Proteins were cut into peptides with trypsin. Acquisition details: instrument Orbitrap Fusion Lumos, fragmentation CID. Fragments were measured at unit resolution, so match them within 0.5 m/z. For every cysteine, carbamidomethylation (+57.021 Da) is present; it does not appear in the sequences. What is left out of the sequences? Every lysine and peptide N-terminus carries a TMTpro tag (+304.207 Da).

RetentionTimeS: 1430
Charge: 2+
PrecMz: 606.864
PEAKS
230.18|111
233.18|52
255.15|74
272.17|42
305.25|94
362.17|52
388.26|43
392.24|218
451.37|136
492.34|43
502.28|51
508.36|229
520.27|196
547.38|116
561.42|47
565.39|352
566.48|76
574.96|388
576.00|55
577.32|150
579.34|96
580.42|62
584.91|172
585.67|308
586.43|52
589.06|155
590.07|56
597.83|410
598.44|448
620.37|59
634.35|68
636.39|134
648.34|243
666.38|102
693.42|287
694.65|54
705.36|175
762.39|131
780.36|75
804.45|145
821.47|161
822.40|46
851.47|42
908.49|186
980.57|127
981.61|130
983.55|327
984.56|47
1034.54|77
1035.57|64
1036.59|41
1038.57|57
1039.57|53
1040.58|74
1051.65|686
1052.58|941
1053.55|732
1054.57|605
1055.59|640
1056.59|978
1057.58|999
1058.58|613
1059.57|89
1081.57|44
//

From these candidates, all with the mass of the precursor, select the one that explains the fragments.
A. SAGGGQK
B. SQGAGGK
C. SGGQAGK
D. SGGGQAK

Candidate B: SQGAGGK. b and y ions matched: 10 for A, 12 for B, 8 for C and 4 for D.

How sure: 99%
Matched peaks: y1 451.37 | y2 508.36 | y3 565.39 | y4 636.39 | y5 693.42 | y6 821.47 | b1 392.24 | b2 520.27 | b3 577.32 | b4 648.34 | b5 705.36 | b6 762.39 | y3-18 547.38 | y6-17 804.45 | b2-18 502.28 | a2 492.34 | a4 620.37 | parent-18^2 597.83 | y3 isotope 566.48 | y6 isotope 822.40